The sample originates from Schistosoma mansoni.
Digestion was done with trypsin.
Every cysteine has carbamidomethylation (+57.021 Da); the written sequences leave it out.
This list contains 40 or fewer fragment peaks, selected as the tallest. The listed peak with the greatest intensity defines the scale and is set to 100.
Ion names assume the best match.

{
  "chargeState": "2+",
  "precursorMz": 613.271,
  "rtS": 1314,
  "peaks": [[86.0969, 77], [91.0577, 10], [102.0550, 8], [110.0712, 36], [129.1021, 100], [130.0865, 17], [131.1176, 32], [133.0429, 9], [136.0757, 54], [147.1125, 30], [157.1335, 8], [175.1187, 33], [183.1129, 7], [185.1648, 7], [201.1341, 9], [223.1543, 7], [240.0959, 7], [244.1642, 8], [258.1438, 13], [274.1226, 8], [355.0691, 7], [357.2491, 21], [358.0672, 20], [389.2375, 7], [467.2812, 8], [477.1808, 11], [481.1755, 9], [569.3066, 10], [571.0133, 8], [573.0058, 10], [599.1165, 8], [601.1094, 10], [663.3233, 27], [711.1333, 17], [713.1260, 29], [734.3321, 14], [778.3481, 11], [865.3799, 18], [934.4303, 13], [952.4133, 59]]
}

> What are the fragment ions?
y1 +R (175.12) | y5 (663.32) | y6 +D (778.35) | y7 +S (865.38) | y8 +S (952.41) | b2 +LC (274.12) | imm(L/I) (86.10) | imm(C(cam)) (133.04)

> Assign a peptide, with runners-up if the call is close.
LCSSDNTCIR
Probability correct: 99%
Alternatives: none found

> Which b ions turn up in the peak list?
b2.